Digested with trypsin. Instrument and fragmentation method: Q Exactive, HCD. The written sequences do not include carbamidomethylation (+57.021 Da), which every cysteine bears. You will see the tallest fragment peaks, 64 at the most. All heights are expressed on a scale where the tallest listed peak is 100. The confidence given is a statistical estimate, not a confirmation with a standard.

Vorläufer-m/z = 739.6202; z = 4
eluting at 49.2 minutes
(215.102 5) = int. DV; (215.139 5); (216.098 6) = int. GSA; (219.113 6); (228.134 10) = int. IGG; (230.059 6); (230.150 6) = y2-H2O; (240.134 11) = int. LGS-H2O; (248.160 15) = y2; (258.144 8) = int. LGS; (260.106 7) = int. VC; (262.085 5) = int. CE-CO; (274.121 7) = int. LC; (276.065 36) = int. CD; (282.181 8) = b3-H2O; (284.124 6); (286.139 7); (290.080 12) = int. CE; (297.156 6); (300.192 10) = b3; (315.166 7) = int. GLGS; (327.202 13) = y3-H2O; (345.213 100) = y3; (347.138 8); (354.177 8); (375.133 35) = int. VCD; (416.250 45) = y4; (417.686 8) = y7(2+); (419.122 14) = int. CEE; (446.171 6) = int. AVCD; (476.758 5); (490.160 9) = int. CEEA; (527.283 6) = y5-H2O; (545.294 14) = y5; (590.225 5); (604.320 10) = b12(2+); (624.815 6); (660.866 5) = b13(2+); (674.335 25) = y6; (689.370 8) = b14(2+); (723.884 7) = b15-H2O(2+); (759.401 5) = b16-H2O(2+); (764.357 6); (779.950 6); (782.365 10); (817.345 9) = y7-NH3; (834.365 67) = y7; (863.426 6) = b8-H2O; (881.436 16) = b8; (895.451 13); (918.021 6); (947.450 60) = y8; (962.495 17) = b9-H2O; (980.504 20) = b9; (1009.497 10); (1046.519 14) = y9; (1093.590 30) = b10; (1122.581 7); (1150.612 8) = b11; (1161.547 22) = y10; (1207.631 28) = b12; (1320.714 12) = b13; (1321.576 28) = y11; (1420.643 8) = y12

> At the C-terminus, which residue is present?
Residue: lysine (K).

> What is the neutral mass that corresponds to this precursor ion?
(m/z − 1.00728) × 4 = 2954.452 Da.

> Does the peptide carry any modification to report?
No modifications to list.

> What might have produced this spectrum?
VVTVEEHSVIGGLGSAVCDVLCEEAPTK (confidence 99%)

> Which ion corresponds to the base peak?
The peak at m/z 345.213 belongs to y3, i.e. the last 3 residues (PTK), charge 1+.

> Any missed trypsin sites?
No missed sites.

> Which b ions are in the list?
b3, b8, b9, b10, b11, b12, b13 and b14.

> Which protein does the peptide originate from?
1-deoxy-D-xylulose-5-phosphate synthase (dxs_1, C7GFA2), residues 247 to 274.